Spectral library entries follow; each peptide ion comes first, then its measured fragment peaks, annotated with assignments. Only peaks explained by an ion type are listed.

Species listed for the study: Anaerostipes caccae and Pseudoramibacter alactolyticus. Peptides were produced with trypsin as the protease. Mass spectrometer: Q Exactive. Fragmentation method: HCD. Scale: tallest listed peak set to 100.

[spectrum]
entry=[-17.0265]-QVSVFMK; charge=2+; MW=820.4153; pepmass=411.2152
Peak;m/e;Rel. Int.;Ion
1;60.045;21;S immonium
2;72.082;100;V immonium
3;84.045;11;a1
4;84.081;17;K-NH3 immonium
5;101.071;11;Q immonium
6;104.053;7;M immonium
7;120.081;28;F immonium
8;129.102;29;y1-H2O
9;130.086;22;y1-NH3
10;147.113;65;y1
11;159.113;45;int(VS-CO)
12;183.113;93;a2
13;187.108;20;int(VS)
14;211.109;11;b2
15;247.145;4;int(VF)
16;251.122;21;int(FM-CO)
17;260.143;4;y2-H2O
18;278.154;40;y2
19;279.118;5;int(FM)
20;280.130;3;b3-H2O
21;298.140;9;b3
22;334.176;12;int(SVF)
23;369.213;8;a4
24;379.197;8;b4-H2O
25;397.208;4;b4
26;425.223;59;y3
27;524.287;8;y4
28;611.324;22;y5
Certainty: 99%

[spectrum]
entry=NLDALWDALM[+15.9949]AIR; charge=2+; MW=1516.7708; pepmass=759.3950
Peak;m/e;Rel. Int.;Ion
1;158.091;8;y1-NH3
2;159.092;10;W immonium
3;175.119;34;y1
4;187.072;7;int(DA)
5;200.139;100;a2
6;211.108;13;b2-NH3
7;228.134;97;b2
8;288.203;9;y2
9;300.154;22;int(LDA)
10;326.136;12;b3-NH3
11;343.161;46;b3
12;359.238;10;y3
13;397.169;11;b4-NH3
14;414.198;66;b4
15;415.196;9;int(LWD)
16;506.274;11;y4
17;527.279;13;b5
18;619.352;10;y5
19;626.393;29;y6-CH4SO
20;690.387;21;y6
21;741.423;43;y7-CH4SO
22;805.424;53;y7
23;927.503;72;y8-CH4SO
24;991.501;80;y8
25;1104.565;31;y9
26;1175.601;26;y10
27;1226.651;34;y11-CH4SO
28;1290.631;24;y11
Certainty: 99%

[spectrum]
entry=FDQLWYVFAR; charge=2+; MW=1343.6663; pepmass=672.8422
Peak;m/e;Rel. Int.;Ion
1;101.071;43;Q immonium
2;120.081;100;F immonium
3;136.076;22;Y immonium
4;159.092;35;W immonium
5;175.119;22;y1
6;235.108;20;a2
7;244.093;12;int(DQ)
8;246.157;8;y2
9;263.103;16;b2
10;357.179;7;int(DQL)
11;391.160;23;b3
12;393.224;9;y3
13;492.293;19;y4
14;655.358;47;y5
15;841.437;71;y6
16;954.516;24;y7
17;1082.566;10;y8
Certainty: 99%